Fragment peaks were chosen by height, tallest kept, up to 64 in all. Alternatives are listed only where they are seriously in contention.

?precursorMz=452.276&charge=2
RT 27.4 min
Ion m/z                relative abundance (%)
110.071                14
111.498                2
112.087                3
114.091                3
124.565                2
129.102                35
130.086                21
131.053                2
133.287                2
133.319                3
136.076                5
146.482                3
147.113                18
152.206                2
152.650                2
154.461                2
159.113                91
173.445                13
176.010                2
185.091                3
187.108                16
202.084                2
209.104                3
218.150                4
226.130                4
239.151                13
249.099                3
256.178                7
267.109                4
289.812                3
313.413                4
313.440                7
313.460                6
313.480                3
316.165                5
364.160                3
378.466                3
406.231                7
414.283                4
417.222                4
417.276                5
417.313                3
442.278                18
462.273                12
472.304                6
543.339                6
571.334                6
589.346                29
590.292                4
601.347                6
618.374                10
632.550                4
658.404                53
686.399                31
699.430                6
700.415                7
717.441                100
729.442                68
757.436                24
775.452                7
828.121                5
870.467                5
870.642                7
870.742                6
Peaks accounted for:
y1 +K: 147.11
y2 +A: 218.15
y4 +PF: 462.27
y5 +R: 618.37
y6 +V: 717.44
b2 +SV: 187.11
b4 +VR: 442.28
b6 +PF: 686.40
b7 +A: 757.44
y1-18: 129.10
y1-17: 130.09
y5-17: 601.35
y6-17: 700.42
a2: 159.11
a4: 414.28
a6: 658.40
a7: 729.44
int VR: 256.18
int PFA: 316.17
immonium R-17: 112.09
Putative peptide: SVVRPFAK
Estimated confidence: very high, 99%
Modifications: none; Chemical formula: C42H70N12O10; Share of listed intensity explained: 70%; Bonds covered: 5 of 7; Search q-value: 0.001; Taxon: Homo sapiens; Measured neutral mass: 902.537 Da; Order not fixed by the main ion series: S1-V2, P5-F6

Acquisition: Origin (species): Homo sapiens. Note that the peptides were measured with no protease digestion. Instrument: Orbitrap Fusion.